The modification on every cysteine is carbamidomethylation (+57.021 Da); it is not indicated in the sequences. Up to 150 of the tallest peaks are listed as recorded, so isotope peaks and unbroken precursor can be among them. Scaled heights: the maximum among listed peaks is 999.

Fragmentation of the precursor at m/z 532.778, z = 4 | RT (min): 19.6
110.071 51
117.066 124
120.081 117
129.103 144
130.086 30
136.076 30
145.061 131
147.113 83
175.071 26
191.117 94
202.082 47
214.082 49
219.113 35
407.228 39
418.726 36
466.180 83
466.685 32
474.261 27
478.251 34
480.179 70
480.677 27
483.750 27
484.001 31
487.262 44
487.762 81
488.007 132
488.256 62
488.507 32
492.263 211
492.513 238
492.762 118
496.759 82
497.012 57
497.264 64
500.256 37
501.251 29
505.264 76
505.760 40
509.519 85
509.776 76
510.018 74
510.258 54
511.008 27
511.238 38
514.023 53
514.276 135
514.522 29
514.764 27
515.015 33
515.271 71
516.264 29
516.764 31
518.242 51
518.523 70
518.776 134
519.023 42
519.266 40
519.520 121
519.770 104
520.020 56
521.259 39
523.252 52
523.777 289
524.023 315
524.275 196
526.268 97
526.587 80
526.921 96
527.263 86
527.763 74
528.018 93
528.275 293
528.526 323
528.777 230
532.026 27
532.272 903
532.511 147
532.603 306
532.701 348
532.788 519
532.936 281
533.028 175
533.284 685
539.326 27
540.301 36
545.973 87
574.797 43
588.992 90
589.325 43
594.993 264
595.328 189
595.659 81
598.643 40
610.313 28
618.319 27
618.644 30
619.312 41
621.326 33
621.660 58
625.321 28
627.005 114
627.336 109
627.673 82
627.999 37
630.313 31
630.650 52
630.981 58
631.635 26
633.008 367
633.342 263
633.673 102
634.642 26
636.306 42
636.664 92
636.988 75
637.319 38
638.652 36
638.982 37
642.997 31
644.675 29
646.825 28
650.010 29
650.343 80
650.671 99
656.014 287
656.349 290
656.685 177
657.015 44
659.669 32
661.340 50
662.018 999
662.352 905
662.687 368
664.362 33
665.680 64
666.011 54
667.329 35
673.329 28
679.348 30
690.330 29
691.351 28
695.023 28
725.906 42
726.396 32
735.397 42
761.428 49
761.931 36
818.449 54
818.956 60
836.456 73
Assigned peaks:
662.018  y17+++
662.352  y17+++ isotope
662.687  y17+++ 2nd isotope
633.008  y16+++
528.526  precursor-NH3++++
528.275  precursor-H2O++++
594.993  y15+++
633.342  y16+++ isotope
528.777  precursor-NH3++++ isotope
595.328  y15+++ isotope
129.103  y1-H2O
518.776  y18++++ isotope
145.061  b2
117.066  a2
120.081  F immonium
633.673  y16+++ 2nd isotope
545.973  y14+++
147.113  y1
595.659  y15+++ 2nd isotope
836.456  y7
518.523  y18++++
818.956  y14++ isotope
818.449  y14++
110.071  H immonium
661.340  b18+++
761.428  y13++
214.082  b3-H2O
487.262  y8++
735.397  y6
519.023  y18++++ 2nd isotope
725.906  y12++
407.228  y3
418.726  y7++
761.931  y13++ isotope
478.251  y8-H2O++
664.362  y5
130.086  y1-NH3
136.076  Y immonium
646.825  b12++
Leading candidate: GSSNFNAHKVIHTAEKPYK
Est. probability: 99%
Other candidates: none
Calculated monoisotopic mass: 2127.0861 Da; Order not shown by the fragments: H8-I11, E15-K16, P17-Y18

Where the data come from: Recorded for this sample: run type: standard. The experiment used HCD for fragmentation. The peptides are synthetic standards.